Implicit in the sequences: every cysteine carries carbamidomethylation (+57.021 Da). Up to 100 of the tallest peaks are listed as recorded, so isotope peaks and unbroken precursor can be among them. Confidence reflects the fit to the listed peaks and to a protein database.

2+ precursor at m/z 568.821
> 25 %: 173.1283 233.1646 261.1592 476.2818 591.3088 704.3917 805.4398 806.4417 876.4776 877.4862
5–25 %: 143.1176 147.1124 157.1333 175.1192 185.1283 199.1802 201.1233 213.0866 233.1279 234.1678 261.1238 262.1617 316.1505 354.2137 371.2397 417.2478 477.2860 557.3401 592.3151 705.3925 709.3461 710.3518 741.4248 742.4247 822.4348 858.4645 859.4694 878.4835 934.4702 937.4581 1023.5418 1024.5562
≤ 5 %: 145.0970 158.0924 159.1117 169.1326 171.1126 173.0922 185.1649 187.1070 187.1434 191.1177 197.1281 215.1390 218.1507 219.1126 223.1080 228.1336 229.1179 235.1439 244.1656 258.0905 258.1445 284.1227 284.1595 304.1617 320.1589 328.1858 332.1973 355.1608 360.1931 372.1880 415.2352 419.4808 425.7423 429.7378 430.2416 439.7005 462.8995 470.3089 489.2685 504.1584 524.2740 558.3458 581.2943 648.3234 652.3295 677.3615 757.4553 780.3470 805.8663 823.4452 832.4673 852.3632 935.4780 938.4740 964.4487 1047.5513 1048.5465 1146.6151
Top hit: LFATLDTTVR (near certain, 99%)
Modified residues: none | Chemical formula: C51H85N13O16 | Matched intensity: 59% | Protein: GTPase HflX (hflX, A0A1Z3N5G3) | Protein positions: 282-291 | Organism: Bdellovibrio bacteriovorus | Measured neutral mass: 1135.627 Da | Residues the ladder does not order: T7-V9
Annotated peaks: 145.10: int. AT-28, 158.09: y1-17, 173.09: int. AT, 175.12: y1, 187.14: int. TL-28, 191.12: int. FA-28, 197.13: int. TL-18, 215.14: int. TL, 219.11: int. FA, 229.12: int. LD, 233.16: a2, 234.17: a2 isotope, 261.16: b2, 262.16: b2 isotope, 320.16: int. FAT, 332.20: b3, 415.24: b4-18, 429.74: y8-18^2+, 430.24: y8-18^2+ isotope, 476.28: y4, 477.29: y4 isotope, 591.31: y5, 592.32: y5 isotope, 704.39: y6, 705.39: y6 isotope, 805.44: y7, 806.44: y7 isotope, 858.46: y8-18, 876.48: y8, 877.49: y8 isotope, 878.48: y8 2nd isotope, 1023.54: y9
Probably mixed in: SLDLGASFEAK, 2+, precursor 569.30. Ions: 147.11: y1, 201.12: b2, 218.15: y2, 316.15: b3, 581.29: y5, 652.33: y6, 709.35: y7, 822.43: y8, 937.46: y9

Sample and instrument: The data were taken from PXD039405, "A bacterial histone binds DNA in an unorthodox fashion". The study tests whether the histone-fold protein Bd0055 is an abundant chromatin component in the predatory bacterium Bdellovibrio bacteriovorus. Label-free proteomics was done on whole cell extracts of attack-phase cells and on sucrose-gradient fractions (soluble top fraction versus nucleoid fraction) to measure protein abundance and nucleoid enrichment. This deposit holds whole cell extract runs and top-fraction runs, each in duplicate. Recorded for this sample: organism: Bdellovibrio bacteriovorus; material: cells; extract: whole cell extract; method: Q Exactive, HCD, 120 min gradient. Digestion was done with trypsin. Frag. method: HCD.